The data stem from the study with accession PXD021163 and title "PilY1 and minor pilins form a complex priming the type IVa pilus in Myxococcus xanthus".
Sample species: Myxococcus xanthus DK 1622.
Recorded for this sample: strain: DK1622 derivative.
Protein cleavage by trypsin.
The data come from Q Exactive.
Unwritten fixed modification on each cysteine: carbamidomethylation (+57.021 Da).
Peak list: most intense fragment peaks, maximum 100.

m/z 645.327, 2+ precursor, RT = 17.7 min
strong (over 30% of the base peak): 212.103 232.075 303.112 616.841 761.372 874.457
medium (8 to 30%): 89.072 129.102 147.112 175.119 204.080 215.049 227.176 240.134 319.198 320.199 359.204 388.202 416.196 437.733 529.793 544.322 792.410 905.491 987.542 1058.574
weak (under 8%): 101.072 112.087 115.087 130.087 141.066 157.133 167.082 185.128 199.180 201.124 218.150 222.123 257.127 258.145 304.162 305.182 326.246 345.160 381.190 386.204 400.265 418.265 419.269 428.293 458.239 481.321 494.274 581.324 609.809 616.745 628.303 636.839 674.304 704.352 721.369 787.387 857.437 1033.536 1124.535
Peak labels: 303.112 is b_3+, 761.372 is y_7+, 874.457 is y_8+, 232.075 is b_2+, 1058.574 is y_10+, 416.196 is b_4+, 359.204 is y_3+, 987.542 is y_9+, 175.119 is y_1+, 388.202 is a_4+, 204.080 is a_2+, 227.176 is int. II, 544.322 is y_5+, 529.793 is y_10++, 437.733 is y_8++, 704.352 is y_6+, 609.809 is y_11++, 494.274 is y_9++, 345.160 is int. CAI, 199.180 is int. II-CO, 381.190 is y_7++, 185.128 is int. AI, 157.133 is int. AI-CO, 857.437 is y_8-NH3+, 112.087 is imm. R-NH3
Leading candidate: ACAIIGCGKPSR
ID confidence: confident
Alternatives: n/a
Mods: only the fixed ones | Monoisotopic mass: 1288.6380 Da | Intensity explained: 65% | Bonds covered: 9 of 11 | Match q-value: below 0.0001 | Neutral mass: 1288.639 Da | Order not fixed by the main ion series: G8-K9, P10-S11